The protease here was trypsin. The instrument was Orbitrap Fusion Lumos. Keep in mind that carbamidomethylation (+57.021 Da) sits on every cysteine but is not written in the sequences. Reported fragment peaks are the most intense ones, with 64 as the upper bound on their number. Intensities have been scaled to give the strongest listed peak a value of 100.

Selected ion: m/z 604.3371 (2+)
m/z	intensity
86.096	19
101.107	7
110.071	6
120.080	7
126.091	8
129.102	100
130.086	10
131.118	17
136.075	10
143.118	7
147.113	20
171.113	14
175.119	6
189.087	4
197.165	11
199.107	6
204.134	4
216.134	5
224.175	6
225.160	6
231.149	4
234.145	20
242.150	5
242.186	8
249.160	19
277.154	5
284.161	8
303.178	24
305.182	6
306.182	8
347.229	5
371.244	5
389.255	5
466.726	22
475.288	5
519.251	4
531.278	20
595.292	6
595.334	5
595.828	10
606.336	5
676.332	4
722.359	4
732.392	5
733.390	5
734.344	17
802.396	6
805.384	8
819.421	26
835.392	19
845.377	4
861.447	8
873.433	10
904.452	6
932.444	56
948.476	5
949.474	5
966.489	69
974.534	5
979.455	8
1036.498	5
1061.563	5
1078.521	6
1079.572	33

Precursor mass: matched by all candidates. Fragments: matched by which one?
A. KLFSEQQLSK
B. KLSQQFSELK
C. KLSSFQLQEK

Result: A, KLFSEQQLSK. How many b and y ions match? 14 for A, 9 for B and 6 for C.

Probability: 99%
Fragment assignments: 86.096 immonium L/I, 101.107 a1, 120.080 immonium F, 129.102 y1-H2O, 130.086 y1-NH3, 147.113 y1, 216.134 y2-H2O, 224.175 b2-H2O, 225.160 b2-NH3, 234.145 y2, 242.150 internal QL, 242.186 b2, 347.229 y3, 371.244 b3-H2O, 389.255 b3, 475.288 y4, 595.334 p-H2O++, 595.828 p-NH3++, 732.392 y6, 733.390 b6, 802.396 y7-NH3, 819.421 y7, 861.447 b7, 948.476 y8-H2O, 949.474 y8-H2O M+1, 966.489 y8, 974.534 b8, 1061.563 b9, 1079.572 y9